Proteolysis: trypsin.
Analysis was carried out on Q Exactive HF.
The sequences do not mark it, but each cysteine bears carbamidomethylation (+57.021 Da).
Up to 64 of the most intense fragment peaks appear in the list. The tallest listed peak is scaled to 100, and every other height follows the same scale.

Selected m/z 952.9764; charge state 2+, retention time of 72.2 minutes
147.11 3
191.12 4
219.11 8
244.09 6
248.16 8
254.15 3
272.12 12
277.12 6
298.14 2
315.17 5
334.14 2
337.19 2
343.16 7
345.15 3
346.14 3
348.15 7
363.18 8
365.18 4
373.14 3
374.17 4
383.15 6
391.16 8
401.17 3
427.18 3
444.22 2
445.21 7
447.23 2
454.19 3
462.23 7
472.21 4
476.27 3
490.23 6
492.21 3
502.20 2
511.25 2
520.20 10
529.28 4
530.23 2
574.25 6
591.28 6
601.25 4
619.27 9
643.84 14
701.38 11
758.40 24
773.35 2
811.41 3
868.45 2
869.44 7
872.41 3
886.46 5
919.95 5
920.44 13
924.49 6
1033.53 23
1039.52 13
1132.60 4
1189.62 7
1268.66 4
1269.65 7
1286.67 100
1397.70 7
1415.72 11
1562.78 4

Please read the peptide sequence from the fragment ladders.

Since the precursor at m/z 952.9764 has charge 2+, its neutral mass is 1903.938 Da.

y ladder, starting at 19.018 for water plus a proton, read from the C-terminus:
y1 147.11: +128.09 = K
y2 248.16: +101.05 = T
y3 363.18: +115.02 = D
y4 476.27: +113.09 = L/I
y6 701.38: +225.11 = a gap consistent with P + Q
y7 758.40: +57.02 = G
y8 886.46: +128.06 = Q
y9 1033.53: +147.07 = F
y10 1132.60: +99.07 = V
y11 1189.62: +57.02 = G
y12 1286.67: +97.05 = P
y13 1415.72: +129.05 = E
y14 1562.78: +147.06 = F
Step from the last y ion to MH+: 342.17 = a gap consistent with R + W

b ladder (N-terminus first), start = proton (1.007):
b? 272.12: +271.11 = a gap consistent with D + R
b? 343.16: +71.04 = A
b? 490.23: +147.07 = F
b? 619.27: +129.04 = E
b? 872.41: +253.14 = a gap consistent with P + R

Reading, N- to C-terminus: <gap 271.11>AFEPGVFQG<gap 225.11>LDTK (unresolved stretches are given as masses). L = Leu or Ile.

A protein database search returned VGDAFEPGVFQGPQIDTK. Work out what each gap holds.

271.11: VGD, 271.117 by calculation
225.11: PQ, 225.111 by calculation
The peptide's calculated mass is 1903.932 Da.

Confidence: near certain
Interpreted peaks:
ion	m/z
y1	147.11
AF-CO internal	191.12
AF internal	219.11
GDA internal	244.09
y2	248.16
PGV internal	254.15
b3	272.12
FE internal	277.12
a4	315.17
DAF internal	334.14
b4	343.16
AFE internal	348.15
y3	363.18
FEP internal	374.17
GDAF internal	391.16
AFEP internal	445.21
a5	462.23
y4	476.27
b5	490.23
PGVFQ internal	529.28
a6	591.28
b6	619.27
y12 2+	643.84
y6	701.38
y7	758.40
y8-H2O	868.45
y8-NH3	869.44
b9	872.41
y8	886.46
y9	1033.53
y10	1132.60
y11	1189.62
y12-H2O	1268.66
y12-NH3	1269.65
y12	1286.67
y13-H2O	1397.70
y13	1415.72
y14	1562.78